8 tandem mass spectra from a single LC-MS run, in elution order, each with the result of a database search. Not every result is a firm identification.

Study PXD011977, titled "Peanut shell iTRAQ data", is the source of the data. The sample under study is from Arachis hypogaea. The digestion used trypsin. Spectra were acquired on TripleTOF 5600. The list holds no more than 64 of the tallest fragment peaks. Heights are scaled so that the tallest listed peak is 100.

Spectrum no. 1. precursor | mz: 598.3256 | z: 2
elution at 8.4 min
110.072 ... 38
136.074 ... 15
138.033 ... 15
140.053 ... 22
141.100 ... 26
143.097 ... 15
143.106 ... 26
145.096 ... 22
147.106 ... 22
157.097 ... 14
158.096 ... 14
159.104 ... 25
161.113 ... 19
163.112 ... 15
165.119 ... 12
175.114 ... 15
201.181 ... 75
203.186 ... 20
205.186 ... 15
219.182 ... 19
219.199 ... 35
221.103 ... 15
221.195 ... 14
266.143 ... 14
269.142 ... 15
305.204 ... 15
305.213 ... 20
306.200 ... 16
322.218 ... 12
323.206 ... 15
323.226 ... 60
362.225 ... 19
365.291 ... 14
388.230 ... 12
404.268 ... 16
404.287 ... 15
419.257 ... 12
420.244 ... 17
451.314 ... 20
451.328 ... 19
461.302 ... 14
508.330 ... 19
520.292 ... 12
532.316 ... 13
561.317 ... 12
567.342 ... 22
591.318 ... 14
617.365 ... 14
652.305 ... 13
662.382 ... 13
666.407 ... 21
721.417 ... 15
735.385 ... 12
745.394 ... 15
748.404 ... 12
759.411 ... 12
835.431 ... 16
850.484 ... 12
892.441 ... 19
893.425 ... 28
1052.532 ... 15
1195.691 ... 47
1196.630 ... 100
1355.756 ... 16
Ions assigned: none
Suggested sequence: none found

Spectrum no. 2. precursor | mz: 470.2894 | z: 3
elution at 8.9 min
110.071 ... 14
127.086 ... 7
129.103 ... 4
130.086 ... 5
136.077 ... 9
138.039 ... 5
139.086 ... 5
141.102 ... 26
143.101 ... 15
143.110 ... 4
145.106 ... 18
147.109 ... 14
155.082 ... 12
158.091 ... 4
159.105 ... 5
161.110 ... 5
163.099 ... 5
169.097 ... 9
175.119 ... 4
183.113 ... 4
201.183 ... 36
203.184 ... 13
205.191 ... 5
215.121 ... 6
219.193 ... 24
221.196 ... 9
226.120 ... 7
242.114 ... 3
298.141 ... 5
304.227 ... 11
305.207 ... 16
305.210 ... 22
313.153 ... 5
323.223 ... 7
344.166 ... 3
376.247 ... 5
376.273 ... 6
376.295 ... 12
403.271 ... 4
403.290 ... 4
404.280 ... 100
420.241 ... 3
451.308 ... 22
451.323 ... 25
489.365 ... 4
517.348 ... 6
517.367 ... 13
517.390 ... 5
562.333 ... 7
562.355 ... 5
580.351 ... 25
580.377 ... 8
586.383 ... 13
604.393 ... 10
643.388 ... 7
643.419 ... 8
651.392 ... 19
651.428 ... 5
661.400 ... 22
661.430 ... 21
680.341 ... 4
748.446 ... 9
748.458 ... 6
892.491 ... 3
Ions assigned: none
Suggested sequence: no peptide assigned

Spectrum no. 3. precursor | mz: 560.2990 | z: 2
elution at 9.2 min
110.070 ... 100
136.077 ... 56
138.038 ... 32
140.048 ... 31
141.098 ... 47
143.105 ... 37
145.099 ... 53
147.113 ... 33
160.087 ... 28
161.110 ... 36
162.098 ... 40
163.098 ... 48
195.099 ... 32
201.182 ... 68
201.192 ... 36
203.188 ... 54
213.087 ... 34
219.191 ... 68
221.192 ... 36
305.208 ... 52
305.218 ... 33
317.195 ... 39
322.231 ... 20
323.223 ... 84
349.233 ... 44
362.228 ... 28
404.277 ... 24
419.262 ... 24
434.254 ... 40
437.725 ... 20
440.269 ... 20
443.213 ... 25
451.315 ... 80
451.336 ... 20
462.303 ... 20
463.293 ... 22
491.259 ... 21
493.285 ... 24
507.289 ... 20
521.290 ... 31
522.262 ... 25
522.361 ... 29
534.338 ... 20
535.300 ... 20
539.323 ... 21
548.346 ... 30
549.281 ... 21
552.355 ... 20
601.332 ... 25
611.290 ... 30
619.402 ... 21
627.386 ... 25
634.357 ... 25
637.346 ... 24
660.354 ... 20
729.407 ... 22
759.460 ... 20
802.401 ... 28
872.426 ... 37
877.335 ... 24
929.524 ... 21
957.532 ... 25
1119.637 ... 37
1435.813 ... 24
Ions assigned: none
Suggested sequence: no reliable match

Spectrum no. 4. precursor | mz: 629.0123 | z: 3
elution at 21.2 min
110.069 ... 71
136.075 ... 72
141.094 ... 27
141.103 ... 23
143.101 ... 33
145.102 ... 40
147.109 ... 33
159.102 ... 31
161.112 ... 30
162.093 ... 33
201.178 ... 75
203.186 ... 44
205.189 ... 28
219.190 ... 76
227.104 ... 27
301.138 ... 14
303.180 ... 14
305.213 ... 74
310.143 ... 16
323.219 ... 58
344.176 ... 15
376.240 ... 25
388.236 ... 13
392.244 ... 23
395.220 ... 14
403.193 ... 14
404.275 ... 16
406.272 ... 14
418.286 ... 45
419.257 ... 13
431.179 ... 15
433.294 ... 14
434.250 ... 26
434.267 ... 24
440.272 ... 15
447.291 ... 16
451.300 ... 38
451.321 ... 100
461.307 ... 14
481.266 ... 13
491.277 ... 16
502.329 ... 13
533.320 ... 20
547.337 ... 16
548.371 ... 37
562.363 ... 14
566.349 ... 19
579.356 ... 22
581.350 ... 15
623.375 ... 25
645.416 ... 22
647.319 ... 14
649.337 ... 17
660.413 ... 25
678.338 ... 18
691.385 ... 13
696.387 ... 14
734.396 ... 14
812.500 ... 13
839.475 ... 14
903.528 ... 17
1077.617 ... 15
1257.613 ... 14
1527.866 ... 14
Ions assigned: none
Suggested sequence: unassigned

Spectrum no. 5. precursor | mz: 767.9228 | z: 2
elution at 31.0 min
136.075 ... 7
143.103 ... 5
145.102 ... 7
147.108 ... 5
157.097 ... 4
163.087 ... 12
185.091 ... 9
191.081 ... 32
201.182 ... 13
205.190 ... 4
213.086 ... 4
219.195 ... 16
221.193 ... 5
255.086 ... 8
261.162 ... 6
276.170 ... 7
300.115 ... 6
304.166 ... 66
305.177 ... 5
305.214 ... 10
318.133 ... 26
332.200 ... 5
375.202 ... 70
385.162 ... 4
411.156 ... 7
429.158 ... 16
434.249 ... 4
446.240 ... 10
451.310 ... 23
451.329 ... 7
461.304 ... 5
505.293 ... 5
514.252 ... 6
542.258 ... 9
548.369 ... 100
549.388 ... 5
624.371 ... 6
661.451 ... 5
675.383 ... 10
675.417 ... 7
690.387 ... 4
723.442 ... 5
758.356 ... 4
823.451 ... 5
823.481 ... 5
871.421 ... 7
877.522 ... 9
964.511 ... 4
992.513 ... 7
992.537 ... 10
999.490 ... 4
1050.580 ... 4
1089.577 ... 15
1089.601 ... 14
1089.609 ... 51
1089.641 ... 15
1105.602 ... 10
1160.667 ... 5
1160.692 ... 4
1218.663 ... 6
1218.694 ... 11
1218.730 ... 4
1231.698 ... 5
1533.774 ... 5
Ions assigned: none
Suggested sequence: no reliable match

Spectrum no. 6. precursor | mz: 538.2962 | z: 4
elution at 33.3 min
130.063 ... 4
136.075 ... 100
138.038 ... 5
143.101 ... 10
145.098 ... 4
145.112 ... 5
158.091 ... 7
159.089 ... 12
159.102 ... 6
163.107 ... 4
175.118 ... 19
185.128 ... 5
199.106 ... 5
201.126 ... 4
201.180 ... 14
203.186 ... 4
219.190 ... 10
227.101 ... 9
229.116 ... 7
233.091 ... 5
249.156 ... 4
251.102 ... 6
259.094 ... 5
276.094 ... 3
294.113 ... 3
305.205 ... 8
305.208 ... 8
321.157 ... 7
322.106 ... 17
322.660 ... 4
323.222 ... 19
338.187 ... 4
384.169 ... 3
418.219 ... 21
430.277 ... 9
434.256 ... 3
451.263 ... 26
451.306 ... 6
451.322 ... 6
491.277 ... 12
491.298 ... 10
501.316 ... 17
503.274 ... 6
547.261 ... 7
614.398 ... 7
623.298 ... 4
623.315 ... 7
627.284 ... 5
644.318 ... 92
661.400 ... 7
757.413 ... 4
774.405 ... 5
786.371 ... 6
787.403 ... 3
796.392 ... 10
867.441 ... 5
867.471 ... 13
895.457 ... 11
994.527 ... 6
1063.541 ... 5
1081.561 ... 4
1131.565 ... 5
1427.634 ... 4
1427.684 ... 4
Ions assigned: none
Suggested sequence: no confident match

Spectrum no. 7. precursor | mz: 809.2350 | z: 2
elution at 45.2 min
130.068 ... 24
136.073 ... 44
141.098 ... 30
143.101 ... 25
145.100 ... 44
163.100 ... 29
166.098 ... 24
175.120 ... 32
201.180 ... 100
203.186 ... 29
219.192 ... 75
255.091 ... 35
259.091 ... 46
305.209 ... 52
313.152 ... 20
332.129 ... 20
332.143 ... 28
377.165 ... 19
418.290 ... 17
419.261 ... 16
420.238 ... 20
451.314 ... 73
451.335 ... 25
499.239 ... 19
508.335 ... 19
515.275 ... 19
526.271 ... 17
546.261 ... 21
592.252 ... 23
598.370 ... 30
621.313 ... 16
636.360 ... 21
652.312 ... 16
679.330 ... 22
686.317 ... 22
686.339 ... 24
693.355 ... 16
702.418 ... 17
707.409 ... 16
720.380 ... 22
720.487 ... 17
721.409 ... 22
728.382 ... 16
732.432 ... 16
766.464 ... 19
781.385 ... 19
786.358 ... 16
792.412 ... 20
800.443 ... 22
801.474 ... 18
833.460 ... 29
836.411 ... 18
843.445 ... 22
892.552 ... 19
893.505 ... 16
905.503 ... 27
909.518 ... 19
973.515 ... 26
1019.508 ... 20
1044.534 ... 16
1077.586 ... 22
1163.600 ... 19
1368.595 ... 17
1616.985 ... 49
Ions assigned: none
Suggested sequence: not identified

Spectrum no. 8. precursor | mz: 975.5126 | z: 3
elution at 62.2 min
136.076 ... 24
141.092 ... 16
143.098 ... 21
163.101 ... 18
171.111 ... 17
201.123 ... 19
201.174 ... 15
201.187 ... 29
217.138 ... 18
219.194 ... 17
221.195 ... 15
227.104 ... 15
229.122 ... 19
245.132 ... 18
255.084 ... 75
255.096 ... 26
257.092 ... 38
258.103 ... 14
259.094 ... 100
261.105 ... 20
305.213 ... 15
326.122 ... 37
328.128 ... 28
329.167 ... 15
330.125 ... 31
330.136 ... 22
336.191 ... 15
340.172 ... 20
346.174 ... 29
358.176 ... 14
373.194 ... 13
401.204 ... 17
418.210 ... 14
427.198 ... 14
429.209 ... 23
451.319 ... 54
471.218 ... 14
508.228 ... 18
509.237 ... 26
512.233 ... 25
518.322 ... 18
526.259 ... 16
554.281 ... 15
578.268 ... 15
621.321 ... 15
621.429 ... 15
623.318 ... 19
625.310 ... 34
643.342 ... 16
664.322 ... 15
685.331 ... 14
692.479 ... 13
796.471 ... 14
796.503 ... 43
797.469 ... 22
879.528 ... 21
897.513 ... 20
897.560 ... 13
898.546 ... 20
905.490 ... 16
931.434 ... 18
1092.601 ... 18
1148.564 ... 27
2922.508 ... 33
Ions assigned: none
Suggested sequence: unassigned